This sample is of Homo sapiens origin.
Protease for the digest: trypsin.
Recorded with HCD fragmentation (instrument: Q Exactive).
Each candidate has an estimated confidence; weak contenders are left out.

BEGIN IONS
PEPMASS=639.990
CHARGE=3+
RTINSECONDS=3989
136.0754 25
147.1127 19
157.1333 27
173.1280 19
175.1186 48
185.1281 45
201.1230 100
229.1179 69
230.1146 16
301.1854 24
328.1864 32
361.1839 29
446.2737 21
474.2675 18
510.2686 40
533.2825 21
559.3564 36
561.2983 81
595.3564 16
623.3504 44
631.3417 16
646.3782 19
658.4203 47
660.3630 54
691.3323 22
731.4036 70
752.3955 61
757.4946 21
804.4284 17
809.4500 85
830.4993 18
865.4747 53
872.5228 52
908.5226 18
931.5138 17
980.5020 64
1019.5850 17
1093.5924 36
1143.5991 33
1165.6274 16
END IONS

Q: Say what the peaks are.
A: 175.12: y1 +R, 361.18: y3 +GE, 474.27: y4 +L, 561.30: y5 +S, 660.36: y6 +V, 731.40: y7 +A, 931.51: y9 +SL, 1143.60: y11 +PD, 229.12: b2 +DI, 328.19: b3 +V, 201.12: a2

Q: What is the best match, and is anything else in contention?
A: DIVMTQSPDSLAVSLGER
Confidence: 99%
Next best: none close

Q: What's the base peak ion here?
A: The peak at m/z 201.1230 is a2: the first 2 residues (DI), charge 1+, minus CO.

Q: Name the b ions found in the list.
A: b2 and b3.

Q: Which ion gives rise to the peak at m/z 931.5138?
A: m/z 931.5138 = y9; the last 9 residues (SLAVSLGER), charge 1+.

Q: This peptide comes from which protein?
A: Immunoglobulin kappa variable 4-1 (IGKV4-1, P06312), residues 21 to 38.